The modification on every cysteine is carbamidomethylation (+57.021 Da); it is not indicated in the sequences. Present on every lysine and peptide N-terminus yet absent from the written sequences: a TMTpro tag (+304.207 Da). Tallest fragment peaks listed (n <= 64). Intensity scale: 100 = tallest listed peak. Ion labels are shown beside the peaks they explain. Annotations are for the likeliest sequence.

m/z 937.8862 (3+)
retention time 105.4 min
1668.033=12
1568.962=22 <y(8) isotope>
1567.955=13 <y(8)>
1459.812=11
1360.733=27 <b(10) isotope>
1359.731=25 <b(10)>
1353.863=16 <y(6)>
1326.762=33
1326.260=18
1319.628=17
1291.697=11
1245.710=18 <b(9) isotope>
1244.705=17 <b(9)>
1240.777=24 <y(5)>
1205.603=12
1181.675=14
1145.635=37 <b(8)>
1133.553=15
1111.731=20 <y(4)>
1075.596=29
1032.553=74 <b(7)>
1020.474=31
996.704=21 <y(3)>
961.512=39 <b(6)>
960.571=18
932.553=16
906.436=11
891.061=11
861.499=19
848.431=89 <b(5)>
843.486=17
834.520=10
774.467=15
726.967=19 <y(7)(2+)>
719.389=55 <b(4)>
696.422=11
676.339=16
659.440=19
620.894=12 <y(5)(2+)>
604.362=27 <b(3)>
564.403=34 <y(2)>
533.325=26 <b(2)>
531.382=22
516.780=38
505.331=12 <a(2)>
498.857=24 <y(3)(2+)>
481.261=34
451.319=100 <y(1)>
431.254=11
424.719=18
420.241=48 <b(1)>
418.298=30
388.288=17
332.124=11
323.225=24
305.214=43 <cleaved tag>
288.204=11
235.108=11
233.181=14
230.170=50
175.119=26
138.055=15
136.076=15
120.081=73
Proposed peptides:
1. DLADELALVDVIEDKLK (very high)
Calculated monoisotopic mass: 2810.6463 Da
Precursor error: -3.4 ppm
Share of listed intensity explained: 52%
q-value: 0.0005
From protein: L-lactate dehydrogenase A chain (LDHA, P00338)

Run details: Taxon: Homo sapiens. Proteins were cut into peptides with trypsin. The peptide ions were fragmented by HCD; the mass spectrometer was Orbitrap Exploris 480.